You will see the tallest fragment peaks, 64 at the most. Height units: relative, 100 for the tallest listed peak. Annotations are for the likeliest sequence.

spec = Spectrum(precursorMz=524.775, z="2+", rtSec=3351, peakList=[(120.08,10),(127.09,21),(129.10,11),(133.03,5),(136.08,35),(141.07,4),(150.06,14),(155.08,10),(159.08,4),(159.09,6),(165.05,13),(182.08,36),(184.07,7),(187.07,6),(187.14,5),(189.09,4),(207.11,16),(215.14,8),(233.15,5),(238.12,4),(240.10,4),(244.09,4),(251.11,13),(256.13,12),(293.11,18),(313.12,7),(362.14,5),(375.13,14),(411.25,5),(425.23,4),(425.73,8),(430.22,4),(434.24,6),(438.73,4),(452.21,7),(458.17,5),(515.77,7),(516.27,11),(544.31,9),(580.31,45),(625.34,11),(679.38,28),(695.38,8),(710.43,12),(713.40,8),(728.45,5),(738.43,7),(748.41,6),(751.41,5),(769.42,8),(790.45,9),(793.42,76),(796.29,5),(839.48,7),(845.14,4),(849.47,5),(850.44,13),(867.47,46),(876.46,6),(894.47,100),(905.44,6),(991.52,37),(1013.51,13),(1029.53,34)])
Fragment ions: {"y1": 182.08, "y4": 580.31, "y5": 679.38, "y6": 793.42, "y7": 894.47, "y8": 991.52, "b2": 155.08, "b3": 256.13, "b6": 625.34, "b7": 738.43, "b8": 867.47, "b8^2+": 434.24, "y2-18": 293.11, "y7-18": 876.46, "y7-18^2+": 438.73, "b3-18": 238.12, "b5-17": 452.21, "b8-18": 849.47, "b8-17": 850.44, "b8-18^2+": 425.23, "b8-17^2+": 425.73, "a2": 127.09, "a7": 710.43, "a8": 839.48, "precursor-18^2+": 515.77, "immonium Y": 136.08}
First choice: GPTNVRIEY
Est. probability: 99%
Calculated monoisotopic mass: 1047.5349 Da
Explained intensity: 65%
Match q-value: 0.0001
Protein's organism: Homo sapiens
Measured neutral mass: 1047.535 Da
Order not shown by the fragments: none

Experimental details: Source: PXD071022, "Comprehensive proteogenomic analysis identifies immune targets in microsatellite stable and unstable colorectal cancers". Organism(s): Homo sapiens. The sample: material: primary tumor tissue (sigmoid colon); clinical group: colon adenocarcinoma; extract: HLA class I peptides (W6/32 immunoprecipitation). No digest: the peptides were measured without adding a protease. Recorded on Orbitrap Ascend.